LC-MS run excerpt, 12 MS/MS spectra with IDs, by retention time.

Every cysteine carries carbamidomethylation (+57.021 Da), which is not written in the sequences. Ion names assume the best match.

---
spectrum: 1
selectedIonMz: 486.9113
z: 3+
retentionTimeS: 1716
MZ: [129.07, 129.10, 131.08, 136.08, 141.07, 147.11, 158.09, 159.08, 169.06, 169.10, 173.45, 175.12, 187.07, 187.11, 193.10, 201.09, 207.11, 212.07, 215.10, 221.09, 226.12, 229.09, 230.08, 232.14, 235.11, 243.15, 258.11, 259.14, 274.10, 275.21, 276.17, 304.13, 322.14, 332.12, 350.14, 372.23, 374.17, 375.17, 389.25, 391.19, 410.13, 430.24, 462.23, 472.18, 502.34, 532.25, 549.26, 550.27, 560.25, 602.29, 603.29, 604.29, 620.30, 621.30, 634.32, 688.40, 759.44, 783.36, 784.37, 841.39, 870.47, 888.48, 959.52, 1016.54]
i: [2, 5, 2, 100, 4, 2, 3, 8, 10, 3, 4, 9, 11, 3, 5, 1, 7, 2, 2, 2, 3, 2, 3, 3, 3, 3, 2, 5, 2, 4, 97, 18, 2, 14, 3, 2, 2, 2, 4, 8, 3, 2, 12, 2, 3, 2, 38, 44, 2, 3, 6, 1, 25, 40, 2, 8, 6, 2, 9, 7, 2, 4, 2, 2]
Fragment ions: 147.11 (y1) | 275.21 (y2) | 389.25 (y3) | 502.34 (y4) | 688.40 (y6) | 759.44 (y7) | 888.48 (y8) | 959.52 (y9) | 1016.54 (y10) | 215.10 (b2) | 129.10 (y1-H2O) | 372.23 (y3-NH3) | 870.47 (y8-H2O) | 187.11 (a2)
Likeliest peptide: VDNNGAEAGEINKK
Certainty: highly likely, 90%
Also possible: none in contention
Mods: none
Error: +0.7 ppm
Backbone bonds with an ion: 10 of 13
From protein: Fusobacterium outer membrane protein family (HMPREF0397_1154, D5RD69)

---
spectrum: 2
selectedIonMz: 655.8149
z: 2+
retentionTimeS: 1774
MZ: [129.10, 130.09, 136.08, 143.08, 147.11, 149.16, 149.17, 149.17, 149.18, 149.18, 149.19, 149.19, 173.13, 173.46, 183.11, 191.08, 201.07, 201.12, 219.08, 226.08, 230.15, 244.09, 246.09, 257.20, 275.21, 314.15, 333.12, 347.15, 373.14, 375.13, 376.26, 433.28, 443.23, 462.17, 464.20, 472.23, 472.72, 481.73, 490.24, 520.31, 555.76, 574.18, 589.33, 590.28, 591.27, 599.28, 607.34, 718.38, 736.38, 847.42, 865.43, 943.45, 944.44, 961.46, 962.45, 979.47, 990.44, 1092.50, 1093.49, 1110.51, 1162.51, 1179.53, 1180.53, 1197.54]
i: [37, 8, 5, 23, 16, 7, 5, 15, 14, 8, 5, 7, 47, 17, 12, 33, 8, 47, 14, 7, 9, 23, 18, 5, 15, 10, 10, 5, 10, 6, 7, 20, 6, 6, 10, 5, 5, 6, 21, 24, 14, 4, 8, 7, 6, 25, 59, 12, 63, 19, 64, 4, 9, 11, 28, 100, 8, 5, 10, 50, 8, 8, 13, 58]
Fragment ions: 147.11 (y1) | 275.21 (y2) | 376.26 (y3) | 433.28 (y4) | 520.31 (y5) | 607.34 (y6) | 736.38 (y7) | 865.43 (y8) | 979.47 (y9) | 490.24 (y9++) | 1110.51 (y10) | 555.76 (y10++) | 1197.54 (y11) | 599.28 (y11++) | 201.12 (b2) | 129.10 (y1-H2O) | 130.09 (y1-NH3) | 257.20 (y2-H2O) | 589.33 (y6-H2O) | 718.38 (y7-H2O) | 847.42 (y8-H2O) | 961.46 (y9-H2O) | 962.45 (y9-NH3) | 481.73 (y9-NH3++) | 1092.50 (y10-H2O) | 1093.49 (y10-NH3) | 1179.53 (y11-H2O) | 590.28 (y11-H2O++) | 183.11 (b2-H2O) | 314.15 (b3-H2O) | 173.13 (a2) | 191.08 (int SM-CO) | 201.07 (int SM-H2O) | 219.08 (int SM) | 226.08 (int NE-H2O) | 230.15 (int TK) | 244.09 (int NE) | 246.09 (int MN) | 333.12 (int SMN) | 373.14 (int NEE) | 375.13 (int MNE) | 462.17 (int SMNE)
Likeliest peptide: ISMNEESSGTKK
Certainty: almost certain, 99%
Also possible: none in contention
Mods: none
Error: -2.4 ppm
Backbone bonds with an ion: 11 of 11
From protein: ATPase AAA-type core domain-containing protein (HMPREF0397_1131, D5RD46)

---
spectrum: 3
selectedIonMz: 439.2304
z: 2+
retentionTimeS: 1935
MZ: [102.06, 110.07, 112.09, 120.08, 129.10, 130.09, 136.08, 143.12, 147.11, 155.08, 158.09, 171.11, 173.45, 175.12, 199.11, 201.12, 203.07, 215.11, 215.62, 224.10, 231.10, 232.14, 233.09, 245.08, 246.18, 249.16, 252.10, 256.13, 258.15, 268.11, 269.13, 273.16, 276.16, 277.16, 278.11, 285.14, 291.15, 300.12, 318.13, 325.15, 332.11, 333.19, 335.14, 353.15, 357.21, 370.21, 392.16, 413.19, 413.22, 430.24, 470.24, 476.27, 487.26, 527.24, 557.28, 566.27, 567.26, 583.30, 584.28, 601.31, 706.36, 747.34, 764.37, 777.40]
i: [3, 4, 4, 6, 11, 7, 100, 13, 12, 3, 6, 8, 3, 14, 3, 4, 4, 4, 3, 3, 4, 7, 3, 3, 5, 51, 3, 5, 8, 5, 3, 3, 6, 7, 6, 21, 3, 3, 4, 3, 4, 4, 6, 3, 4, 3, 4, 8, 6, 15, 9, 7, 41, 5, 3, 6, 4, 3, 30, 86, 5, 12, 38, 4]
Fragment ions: 175.12 (y1) | 232.14 (y2) | 333.19 (y3) | 430.24 (y4) | 215.62 (y4++) | 487.26 (y5) | 601.31 (y6) | 764.37 (y7) | 277.16 (b2) | 158.09 (y1-NH3) | 215.11 (y2-NH3) | 413.22 (y4-NH3) | 470.24 (y5-NH3) | 583.30 (y6-H2O) | 584.28 (y6-NH3) | 747.34 (y7-NH3) | 249.16 (a2) | 155.08 (int GP) | 171.11 (int PT-CO) | 199.11 (int PT) | 256.13 (int GPT) | 269.13 (int NGP) | 278.11 (int YN) | 335.14 (int YNG) | 112.09 (R-NH3 immonium) | 136.08 (Y immonium)
Likeliest peptide: IYNGPTGR
Certainty: almost certain, 99%
Also possible: none in contention
Mods: none
Error: +1.0 ppm
Backbone bonds with an ion: 7 of 7
From protein: Autotransporter beta-domain protein (HMPREF0397_1283, D5RDJ8)

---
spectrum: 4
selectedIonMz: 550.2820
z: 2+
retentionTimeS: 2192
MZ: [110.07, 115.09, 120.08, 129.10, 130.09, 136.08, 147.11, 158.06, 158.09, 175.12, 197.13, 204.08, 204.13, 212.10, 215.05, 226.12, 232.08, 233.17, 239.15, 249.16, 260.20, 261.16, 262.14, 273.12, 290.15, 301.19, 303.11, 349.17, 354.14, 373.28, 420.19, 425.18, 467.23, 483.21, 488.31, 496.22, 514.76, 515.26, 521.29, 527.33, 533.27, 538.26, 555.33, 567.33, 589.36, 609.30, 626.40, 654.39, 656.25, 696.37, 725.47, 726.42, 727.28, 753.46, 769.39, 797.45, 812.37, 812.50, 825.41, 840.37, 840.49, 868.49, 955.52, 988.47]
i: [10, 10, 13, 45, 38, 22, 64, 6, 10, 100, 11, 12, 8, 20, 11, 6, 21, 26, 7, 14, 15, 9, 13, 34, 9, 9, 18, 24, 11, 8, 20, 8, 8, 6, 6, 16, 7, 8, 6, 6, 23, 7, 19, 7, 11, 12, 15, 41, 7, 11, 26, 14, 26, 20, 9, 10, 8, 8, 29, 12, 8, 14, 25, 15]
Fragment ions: 147.11 (y1) | 260.20 (y2) | 373.28 (y3) | 488.31 (y4) | 589.36 (y5) | 726.42 (y6) | 797.45 (y7) | 868.49 (y8) | 514.76 (y9++) | 232.08 (b2) | 303.11 (b3) | 727.28 (b7) | 840.37 (b8) | 129.10 (y1-H2O) | 130.09 (y1-NH3) | 204.08 (a2) | 812.37 (a8) | 354.14 (int HTD) | 425.18 (int AHTD) | 467.23 (int HTDI) | 110.07 (H immonium) | 515.26 (y9++ isotope)
Likeliest peptide: ACAAHTDILK
Certainty: almost certain, 99%
Also possible: none in contention
Mods: only the fixed ones
Error: +0.2 ppm
Backbone bonds with an ion: 9 of 9
From protein: Peptidase M20 domain-containing protein 2 (amaA, D5RD34)

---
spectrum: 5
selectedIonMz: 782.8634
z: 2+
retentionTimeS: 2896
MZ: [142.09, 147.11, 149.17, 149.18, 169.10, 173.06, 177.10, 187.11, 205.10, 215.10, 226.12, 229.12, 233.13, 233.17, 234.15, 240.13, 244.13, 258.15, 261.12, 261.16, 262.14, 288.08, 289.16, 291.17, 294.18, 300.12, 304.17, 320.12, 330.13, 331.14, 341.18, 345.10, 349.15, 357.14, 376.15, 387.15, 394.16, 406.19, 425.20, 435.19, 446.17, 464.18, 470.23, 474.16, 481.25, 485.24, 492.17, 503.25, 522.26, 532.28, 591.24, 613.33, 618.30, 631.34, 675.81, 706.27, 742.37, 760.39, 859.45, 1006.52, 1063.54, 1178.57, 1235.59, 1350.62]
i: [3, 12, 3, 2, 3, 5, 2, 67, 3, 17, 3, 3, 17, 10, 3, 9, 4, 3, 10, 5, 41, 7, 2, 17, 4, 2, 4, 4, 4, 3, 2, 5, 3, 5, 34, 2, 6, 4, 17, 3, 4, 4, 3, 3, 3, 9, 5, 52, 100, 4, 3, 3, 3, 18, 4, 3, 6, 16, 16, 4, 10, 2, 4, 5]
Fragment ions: 147.11 (y1) | 234.15 (y2) | 291.17 (y3) | 406.19 (y4) | 503.25 (y5) | 631.34 (y6) | 760.39 (y7) | 859.45 (y8) | 1006.52 (y9) | 1063.54 (y10) | 532.28 (y10++) | 1178.57 (y11) | 1235.59 (y12) | 618.30 (y12++) | 1350.62 (y13) | 675.81 (y13++) | 215.10 (b2) | 330.13 (b3) | 387.15 (b4) | 706.27 (b7) | 485.24 (y5-H2O) | 613.33 (y6-H2O) | 742.37 (y7-H2O) | 187.11 (a2) | 173.06 (int DG) | 177.10 (int GF-CO) | 205.10 (int GF) | 229.12 (int VE) | 240.13 (int EK-H2O) | 258.15 (int EK) | 288.08 (int DGD) | 304.17 (int GFV) | 320.12 (int DGF) | 341.18 (int KPD) | 345.10 (int DGDG) | 357.14 (int PDGS) | 470.23 (int EKPD)
Likeliest peptide: DVDGDGFVEKPDGSK
Certainty: almost certain, 99%
Also possible: none in contention
Mods: none
Error: +4.4 ppm
Backbone bonds with an ion: 13 of 14
From protein: ABC transporter, substrate-binding protein, family 5 (HMPREF0397_1636, D5REK1)

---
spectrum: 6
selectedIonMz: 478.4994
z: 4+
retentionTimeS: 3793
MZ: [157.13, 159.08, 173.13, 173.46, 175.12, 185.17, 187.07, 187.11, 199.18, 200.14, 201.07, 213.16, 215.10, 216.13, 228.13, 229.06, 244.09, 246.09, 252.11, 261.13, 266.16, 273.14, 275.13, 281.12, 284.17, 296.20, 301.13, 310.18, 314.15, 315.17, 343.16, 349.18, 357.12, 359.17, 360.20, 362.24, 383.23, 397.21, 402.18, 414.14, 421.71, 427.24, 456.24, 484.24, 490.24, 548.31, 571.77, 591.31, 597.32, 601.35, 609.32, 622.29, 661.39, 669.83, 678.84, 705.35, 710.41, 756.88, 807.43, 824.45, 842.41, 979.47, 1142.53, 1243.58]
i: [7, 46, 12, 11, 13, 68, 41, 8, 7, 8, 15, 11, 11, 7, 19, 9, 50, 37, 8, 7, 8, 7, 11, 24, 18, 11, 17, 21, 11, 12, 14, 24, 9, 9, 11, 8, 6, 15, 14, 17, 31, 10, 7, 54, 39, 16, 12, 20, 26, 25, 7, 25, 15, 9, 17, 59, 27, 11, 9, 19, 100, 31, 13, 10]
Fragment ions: 175.12 (y1) | 349.18 (y3) | 591.31 (y5) | 705.35 (y6) | 842.41 (y7) | 421.71 (y7++) | 979.47 (y8) | 490.24 (y8++) | 1142.53 (y9) | 571.77 (y9++) | 1243.58 (y10) | 622.29 (y10++) | 678.84 (y11++) | 756.88 (y13++) | 213.16 (b2) | 456.24 (b5) | 669.83 (y11-H2O++) | 310.18 (b3-H2O) | 185.17 (a2) | 159.08 (int DA-CO) | 187.07 (int DA) | 187.11 (int VD-CO) | 200.14 (int NL-CO) | 215.10 (int VD) | 228.13 (int NL) | 244.09 (int DAG) | 252.11 (int HN) | 273.14 (int YH-CO) | 275.13 (int HH) | 301.13 (int YH) | 343.16 (int VDAG) | 402.18 (int TYH)
Likeliest peptide: LVDAGVLTYHHNLESSR
Certainty: almost certain, 99%
Also possible: none in contention
Mods: none
Error: +2.0 ppm
Backbone bonds with an ion: 12 of 16
From protein: Biotin synthase (bioB, Q8REU0)
Another precursor seems to contribute: MNLISSYK (2+), giving 246.09 (b2) | 359.17 (b3) | 397.21 (y3) | 484.24 (y4) | 597.32 (y5) | 710.41 (y6) | 824.45 (y7)

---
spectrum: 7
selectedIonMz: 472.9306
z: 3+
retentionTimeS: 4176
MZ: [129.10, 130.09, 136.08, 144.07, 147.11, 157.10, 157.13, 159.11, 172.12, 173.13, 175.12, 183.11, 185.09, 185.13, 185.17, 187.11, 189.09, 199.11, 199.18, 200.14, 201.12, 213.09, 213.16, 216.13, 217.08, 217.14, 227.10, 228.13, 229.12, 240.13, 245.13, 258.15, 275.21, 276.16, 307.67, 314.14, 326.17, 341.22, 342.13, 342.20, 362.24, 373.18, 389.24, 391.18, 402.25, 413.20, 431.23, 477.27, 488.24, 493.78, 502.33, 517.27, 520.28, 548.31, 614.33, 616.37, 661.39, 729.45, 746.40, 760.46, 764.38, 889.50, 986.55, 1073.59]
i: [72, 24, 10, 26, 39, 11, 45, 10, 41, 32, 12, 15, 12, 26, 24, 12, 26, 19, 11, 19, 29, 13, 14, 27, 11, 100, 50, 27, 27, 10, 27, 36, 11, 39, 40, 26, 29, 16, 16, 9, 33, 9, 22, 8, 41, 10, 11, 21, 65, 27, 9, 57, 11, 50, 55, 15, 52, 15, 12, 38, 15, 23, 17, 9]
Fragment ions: 147.11 (y1) | 275.21 (y2) | 362.24 (y3) | 477.27 (y4) | 548.31 (y5) | 661.39 (y6) | 760.46 (y7) | 889.50 (y8) | 986.55 (y9) | 493.78 (y9++) | 1073.59 (y10) | 245.13 (b2) | 431.23 (b4) | 129.10 (y1-H2O) | 130.09 (y1-NH3) | 217.14 (a2) | 314.14 (int SPE) | 326.17 (int PEV) | 342.20 (int EVL) | 413.20 (int VSPE)
Likeliest peptide: MLVSPEVLADSKK
Certainty: almost certain, 99%
Also possible: none in contention
Mods: none
Error: +0.4 ppm
Backbone bonds with an ion: 11 of 12
From protein: Peptide chain release factor 1 (prfA, Q8R5W0)

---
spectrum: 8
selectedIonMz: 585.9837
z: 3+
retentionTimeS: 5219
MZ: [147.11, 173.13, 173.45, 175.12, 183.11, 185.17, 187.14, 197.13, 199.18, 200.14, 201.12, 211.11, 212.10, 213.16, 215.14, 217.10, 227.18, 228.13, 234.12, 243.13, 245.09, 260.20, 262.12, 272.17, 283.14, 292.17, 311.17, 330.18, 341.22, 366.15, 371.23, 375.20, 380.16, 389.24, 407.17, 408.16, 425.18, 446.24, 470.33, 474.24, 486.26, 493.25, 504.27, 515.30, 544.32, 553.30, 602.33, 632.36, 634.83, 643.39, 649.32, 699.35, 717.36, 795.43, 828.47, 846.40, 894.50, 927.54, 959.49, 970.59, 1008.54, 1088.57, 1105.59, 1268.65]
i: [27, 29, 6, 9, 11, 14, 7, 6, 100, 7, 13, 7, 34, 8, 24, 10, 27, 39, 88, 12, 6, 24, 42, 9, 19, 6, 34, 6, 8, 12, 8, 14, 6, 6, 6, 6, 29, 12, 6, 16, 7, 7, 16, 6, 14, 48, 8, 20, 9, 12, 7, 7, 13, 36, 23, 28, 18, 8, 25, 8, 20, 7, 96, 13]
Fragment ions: 147.11 (y1) | 260.20 (y2) | 389.24 (y3) | 504.27 (y4) | 632.36 (y5) | 795.43 (y6) | 894.50 (y7) | 1008.54 (y8) | 1105.59 (y9) | 553.30 (y9++) | 1268.65 (y10) | 634.83 (y10++) | 227.18 (b2) | 341.22 (b3) | 371.23 (y3-H2O) | 486.26 (y4-H2O) | 1088.57 (y9-NH3) | 199.18 (a2) | 200.14 (int LN-CO) | 212.10 (int PN) | 215.14 (int EI-CO) | 228.13 (int LN) | 234.12 (int NF-CO) | 243.13 (int EI) | 262.12 (int NF) | 292.17 (int YK) | 311.17 (int PNV) | 375.20 (int LNF) | 425.18 (int NFY) | 474.24 (int YPNV) | 602.33 (int PNVYK) | 717.36 (int PNVYKD)
Likeliest peptide: ILNFYPNVYKDEIK
Certainty: almost certain, 99%
Also possible: none in contention
Mods: none
Error: +2.8 ppm
Backbone bonds with an ion: 12 of 13
From protein: Met-10+ like-protein (HMPREF0397_0168, D5RAD3)

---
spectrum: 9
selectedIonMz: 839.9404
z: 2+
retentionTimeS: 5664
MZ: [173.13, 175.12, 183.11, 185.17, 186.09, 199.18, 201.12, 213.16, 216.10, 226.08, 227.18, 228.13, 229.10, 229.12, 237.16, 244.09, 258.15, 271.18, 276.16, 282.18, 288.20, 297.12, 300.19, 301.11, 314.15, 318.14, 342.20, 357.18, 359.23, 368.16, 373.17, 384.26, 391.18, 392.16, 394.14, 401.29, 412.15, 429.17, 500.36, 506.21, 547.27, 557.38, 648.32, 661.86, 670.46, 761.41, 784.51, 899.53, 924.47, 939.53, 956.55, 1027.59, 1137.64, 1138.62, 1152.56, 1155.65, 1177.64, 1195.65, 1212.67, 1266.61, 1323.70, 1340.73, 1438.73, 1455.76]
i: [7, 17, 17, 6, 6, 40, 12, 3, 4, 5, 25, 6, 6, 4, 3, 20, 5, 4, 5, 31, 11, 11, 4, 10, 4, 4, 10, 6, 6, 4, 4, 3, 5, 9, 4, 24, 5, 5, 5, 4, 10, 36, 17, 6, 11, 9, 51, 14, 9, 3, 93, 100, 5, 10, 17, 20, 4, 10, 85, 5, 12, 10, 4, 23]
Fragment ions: 276.16 (y2) | 391.18 (y3) | 547.27 (y5) | 648.32 (y6) | 761.41 (y7) | 924.47 (y8) | 1152.56 (y10) | 1266.61 (y11) | 201.12 (b2) | 300.19 (b3) | 258.15 (y2-H2O) | 373.17 (y3-H2O) | 183.11 (b2-H2O) | 282.18 (b3-H2O) | 173.13 (a2)
Likeliest peptide: VTVINPMYITGVDEK
Certainty: almost certain, 99%
Also possible: none in contention
Mods: none
Error: +0.9 ppm
Backbone bonds with an ion: 10 of 14

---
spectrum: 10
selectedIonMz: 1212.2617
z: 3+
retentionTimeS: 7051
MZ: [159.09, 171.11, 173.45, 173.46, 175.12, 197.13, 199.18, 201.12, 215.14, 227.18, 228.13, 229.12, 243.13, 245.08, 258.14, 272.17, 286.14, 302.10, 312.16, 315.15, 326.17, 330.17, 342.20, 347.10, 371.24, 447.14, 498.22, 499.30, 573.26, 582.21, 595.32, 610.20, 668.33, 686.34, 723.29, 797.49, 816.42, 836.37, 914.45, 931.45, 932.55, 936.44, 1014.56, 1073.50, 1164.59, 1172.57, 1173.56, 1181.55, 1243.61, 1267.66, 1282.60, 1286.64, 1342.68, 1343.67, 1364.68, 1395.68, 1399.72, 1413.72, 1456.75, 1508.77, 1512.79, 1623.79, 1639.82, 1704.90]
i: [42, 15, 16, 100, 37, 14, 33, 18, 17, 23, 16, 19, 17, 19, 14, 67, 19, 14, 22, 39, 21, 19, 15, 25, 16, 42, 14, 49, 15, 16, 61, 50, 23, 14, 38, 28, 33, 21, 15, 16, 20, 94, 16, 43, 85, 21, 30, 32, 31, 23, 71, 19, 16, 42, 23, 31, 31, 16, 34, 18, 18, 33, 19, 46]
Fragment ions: 595.32 (y4) | 936.44 (y7) | 1073.50 (y8) | 1172.57 (y9) | 1243.61 (y10) | 1342.68 (y11) | 1413.72 (y12) | 1512.79 (y13) | 1399.72 (y25++) | 447.14 (b4) | 610.20 (b5) | 723.29 (b6) | 836.37 (b7) | 1364.68 (b12) | 931.45 (b8-H2O) | 582.21 (a5) | 286.14 (int ADV) | 1343.67 (y11 isotope)
Likeliest peptide: DSDEYIIIATSRPETMLADVAVAVHPEDERYK with an M+1 precursor
Certainty: highly likely, 90%
Also possible: none in contention
Mods: none
Backbone bonds with an ion: 13 of 31

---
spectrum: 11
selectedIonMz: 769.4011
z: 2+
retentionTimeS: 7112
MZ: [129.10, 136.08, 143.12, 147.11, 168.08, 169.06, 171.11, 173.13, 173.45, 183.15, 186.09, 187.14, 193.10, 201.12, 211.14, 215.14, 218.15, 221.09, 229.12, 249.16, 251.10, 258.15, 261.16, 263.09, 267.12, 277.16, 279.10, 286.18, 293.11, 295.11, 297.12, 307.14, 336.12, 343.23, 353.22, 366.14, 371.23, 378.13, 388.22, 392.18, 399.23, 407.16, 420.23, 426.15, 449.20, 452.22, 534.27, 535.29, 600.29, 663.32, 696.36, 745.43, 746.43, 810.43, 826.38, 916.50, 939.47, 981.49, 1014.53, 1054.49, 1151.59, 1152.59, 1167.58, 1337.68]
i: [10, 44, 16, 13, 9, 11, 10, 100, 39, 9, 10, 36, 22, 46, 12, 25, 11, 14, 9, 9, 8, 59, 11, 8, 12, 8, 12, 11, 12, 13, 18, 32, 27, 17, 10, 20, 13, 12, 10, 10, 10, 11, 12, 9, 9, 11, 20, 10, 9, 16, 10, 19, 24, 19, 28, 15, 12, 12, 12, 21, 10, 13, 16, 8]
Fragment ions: 147.11 (y1) | 307.14 (y2) | 420.23 (y3) | 534.27 (y4) | 663.32 (y5) | 826.38 (y6) | 939.47 (y7) | 1054.49 (y8) | 1167.58 (y9) | 1337.68 (y11) | 201.12 (b2) | 258.15 (b3) | 371.23 (b4) | 129.10 (y1-H2O) | 353.22 (b4-H2O) | 173.13 (a2) | 343.23 (a4) | 143.12 (int IG-CO) | 171.11 (int IG) | 229.12 (int LD) | 249.16 (int IY-CO) | 277.16 (int IY) | 293.11 (int YE) | 392.18 (int DIY) | 399.23 (int GLLD) | 407.16 (int YEN) | 136.08 (Y immonium)
Likeliest peptide: SIGLLDIYENLCK
Certainty: almost certain, 99%
Also possible: none in contention
Mods: only the fixed ones
Error: +1.2 ppm
Backbone bonds with an ion: 11 of 12
From protein: Site-specific tyrosine recombinase XerD (xerD, D5RCM9)

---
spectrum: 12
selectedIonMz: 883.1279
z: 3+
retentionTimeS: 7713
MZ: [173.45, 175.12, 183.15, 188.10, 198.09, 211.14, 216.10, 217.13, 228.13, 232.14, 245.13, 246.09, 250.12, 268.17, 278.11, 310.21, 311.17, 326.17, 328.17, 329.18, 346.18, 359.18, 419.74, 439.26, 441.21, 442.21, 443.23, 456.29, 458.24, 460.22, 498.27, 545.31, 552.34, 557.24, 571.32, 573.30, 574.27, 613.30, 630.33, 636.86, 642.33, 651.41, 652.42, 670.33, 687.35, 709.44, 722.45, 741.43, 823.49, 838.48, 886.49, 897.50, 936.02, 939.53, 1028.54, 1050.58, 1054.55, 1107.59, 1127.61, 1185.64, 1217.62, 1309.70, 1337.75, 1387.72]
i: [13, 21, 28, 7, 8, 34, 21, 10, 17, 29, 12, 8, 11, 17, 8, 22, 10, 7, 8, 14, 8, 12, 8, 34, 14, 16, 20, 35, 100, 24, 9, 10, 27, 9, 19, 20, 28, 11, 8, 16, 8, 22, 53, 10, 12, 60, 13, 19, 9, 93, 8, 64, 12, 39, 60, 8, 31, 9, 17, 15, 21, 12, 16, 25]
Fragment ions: 175.12 (y1) | 232.14 (y2) | 458.24 (y4) | 571.32 (y5) | 741.43 (y7) | 838.48 (y8) | 419.74 (y8++) | 939.53 (y9) | 1054.55 (y10) | 1217.62 (y11) | 1387.72 (y13) | 216.10 (b2) | 329.18 (b3) | 443.23 (b4) | 574.27 (b5) | 687.35 (b6) | 441.21 (y4-NH3) | 1028.54 (y19-NH3++) | 198.09 (b2-H2O) | 311.17 (b3-H2O) | 557.24 (b5-NH3) | 670.33 (b6-NH3) | 188.10 (a2) | 183.15 (int IP-CO) | 211.14 (int IP) | 217.13 (int PF-CO) | 228.13 (int LN) | 245.13 (int PF) | 246.09 (int NM) | 268.17 (int PGL) | 328.17 (int PFT-H2O) | 346.18 (int PFT) | 359.18 (int LNM) | 460.22 (int TLNM) | 573.30 (int PFTNI) | 630.33 (int PFTNIG)
Likeliest peptide: NTLNMIPFTNIGLYDTPGLIPEGR with an M+1 precursor
Certainty: highly likely, 90%
Also possible: none in contention
Mods: none
Backbone bonds with an ion: 15 of 23

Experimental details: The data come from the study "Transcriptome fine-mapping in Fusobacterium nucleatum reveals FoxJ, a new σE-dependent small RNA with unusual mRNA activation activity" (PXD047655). This one is from Fusobacterium nucleatum subsp. nucleatum ATCC 23726. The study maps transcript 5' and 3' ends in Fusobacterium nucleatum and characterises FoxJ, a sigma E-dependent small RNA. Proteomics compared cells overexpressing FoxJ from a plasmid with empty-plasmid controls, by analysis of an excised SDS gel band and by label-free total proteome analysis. Sample details: strain: ATCC 23726; material: cells; genome: NZ_CP028109.1. The proteins were cleaved with trypsin. The instrument in this experiment was Orbitrap Fusion; ions were fragmented by HCD.